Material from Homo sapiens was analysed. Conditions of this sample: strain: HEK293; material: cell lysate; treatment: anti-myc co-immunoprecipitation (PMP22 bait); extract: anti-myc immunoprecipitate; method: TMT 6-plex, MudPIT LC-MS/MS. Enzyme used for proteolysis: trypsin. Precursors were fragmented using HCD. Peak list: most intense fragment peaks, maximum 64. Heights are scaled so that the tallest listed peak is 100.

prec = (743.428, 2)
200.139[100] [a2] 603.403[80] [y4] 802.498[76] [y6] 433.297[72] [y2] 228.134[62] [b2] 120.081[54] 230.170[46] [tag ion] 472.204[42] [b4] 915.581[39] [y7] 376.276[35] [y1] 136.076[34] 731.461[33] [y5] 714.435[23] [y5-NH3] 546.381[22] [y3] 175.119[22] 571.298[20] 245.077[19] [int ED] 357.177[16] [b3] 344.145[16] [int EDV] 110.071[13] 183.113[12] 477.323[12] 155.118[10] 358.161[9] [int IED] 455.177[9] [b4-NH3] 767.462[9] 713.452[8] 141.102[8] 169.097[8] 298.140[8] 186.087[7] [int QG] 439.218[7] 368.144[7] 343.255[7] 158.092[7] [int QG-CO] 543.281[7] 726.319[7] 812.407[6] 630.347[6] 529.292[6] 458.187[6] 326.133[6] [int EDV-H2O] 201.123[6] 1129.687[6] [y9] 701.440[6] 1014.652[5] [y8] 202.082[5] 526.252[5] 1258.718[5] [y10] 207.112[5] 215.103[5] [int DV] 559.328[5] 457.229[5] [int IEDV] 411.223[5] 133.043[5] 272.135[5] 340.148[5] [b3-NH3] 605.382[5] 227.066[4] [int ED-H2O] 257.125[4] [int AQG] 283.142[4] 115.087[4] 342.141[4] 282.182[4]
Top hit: NIEDVIAQGIGK[+229.1629] (0.99)
Mods: a TMT 6/10/11-plex tag on K12
Monoisotopic mass: 1484.8401 Da
Share of listed intensity explained: 69%
Bonds covered: 10 of 11
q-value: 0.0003
Protein: Large ribosomal subunit protein P2 (RPLP2, P05387)
Residues: 50-61
Neutral mass: 1484.841 Da
Order not fixed by the main ion series: N1-I2